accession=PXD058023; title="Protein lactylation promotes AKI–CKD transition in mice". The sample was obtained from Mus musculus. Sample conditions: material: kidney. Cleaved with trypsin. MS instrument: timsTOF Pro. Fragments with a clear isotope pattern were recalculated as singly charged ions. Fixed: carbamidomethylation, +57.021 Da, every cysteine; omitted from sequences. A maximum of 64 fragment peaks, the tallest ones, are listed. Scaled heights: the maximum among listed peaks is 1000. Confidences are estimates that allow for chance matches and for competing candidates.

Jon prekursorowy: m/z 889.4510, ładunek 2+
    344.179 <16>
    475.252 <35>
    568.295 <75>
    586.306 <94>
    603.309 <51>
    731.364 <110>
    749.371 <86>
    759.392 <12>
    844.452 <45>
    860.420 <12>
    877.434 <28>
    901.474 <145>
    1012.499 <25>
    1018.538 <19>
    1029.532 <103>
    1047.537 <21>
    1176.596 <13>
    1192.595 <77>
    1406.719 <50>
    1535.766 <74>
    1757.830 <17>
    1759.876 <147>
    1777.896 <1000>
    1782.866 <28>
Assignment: ELEK[+86.0368]YQGLQQQEAK [0.90]
Modifications: hydroxyisobutyrylation on K4
Formula: C77H124N20O28
Backbone bonds with an ion: 9 of 13
Protein's organism: Mus musculus
Ions assigned: 475.252: y4, 603.309: y5, 731.364: y6, 844.452: y7, 901.474: y8, 1029.532: y9, 1192.595: y10, 1406.719: y11, 1535.766: y12, 586.306: b4, 749.371: b5, 877.434: b6, 1047.537: b8, 1012.499: y9-17, 759.392: y12-18^2, 568.295: b4-18, 344.179: a3, 1777.896: prec